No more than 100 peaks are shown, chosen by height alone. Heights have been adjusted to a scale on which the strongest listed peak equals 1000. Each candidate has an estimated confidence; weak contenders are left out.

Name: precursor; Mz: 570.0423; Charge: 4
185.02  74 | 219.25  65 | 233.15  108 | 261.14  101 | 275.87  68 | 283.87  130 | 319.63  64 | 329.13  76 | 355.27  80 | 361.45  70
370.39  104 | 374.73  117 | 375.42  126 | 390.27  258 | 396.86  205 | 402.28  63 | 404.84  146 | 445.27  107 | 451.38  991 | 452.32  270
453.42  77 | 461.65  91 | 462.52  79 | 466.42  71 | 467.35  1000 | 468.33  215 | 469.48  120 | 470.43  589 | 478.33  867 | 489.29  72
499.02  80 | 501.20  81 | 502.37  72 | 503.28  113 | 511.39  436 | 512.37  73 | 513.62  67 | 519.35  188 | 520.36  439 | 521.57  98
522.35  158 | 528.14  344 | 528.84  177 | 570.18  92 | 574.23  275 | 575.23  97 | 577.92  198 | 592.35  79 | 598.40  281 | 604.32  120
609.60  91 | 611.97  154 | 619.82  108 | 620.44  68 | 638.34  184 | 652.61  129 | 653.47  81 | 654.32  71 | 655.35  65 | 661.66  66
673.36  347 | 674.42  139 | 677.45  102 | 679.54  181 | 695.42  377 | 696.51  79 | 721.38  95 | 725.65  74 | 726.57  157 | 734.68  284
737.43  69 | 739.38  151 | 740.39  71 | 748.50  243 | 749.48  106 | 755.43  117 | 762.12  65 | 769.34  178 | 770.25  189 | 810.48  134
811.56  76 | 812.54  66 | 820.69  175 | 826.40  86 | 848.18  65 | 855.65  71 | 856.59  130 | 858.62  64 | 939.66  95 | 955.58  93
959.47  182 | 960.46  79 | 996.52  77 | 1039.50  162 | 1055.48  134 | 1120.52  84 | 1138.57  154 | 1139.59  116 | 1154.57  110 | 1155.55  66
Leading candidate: (itraq8)-M(ox)DATANDVPSP(ox)YEVK(itraq8)
Est. probability: 0.40
Could also be: (itraq8)-M(ox)DATANDVP(ox)SPYEVK(itraq8) - 0.15
The site of the modification is ambiguous.
Neutral mass: 2276.140 Da
Fragment assignments, taking the likeliest candidate: 451.38 [y1] | 275.87 [y2^2] | 679.54 [y3] | 955.58 [y5] | 478.33 [y5^2] | 619.82 [y8^2] | 677.45 [y9^2] | 734.68 [y10^2] | 770.25 [y11^2] | 820.69 [y12^2] | 638.34 [b3] | 739.38 [b4] | 810.48 [b5] | 1039.50 [b7] | 520.36 [b7^2] | 1138.57 [b8] | 721.38 [b4-H2O] | 511.39 [b7-H2O^2] | 740.39 [b4 iso1] | 811.56 [b5 iso1]

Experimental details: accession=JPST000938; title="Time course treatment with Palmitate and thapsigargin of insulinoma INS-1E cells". The sample comes from Rattus rattus. Recorded for this sample: material: INS-1E insulinoma cells; strain: INS-1E. Digest: trypsin. Spectra were recorded on LTQ Orbitrap Velos using CID fragmentation. Fragment m/z values are accurate only to about 0.5.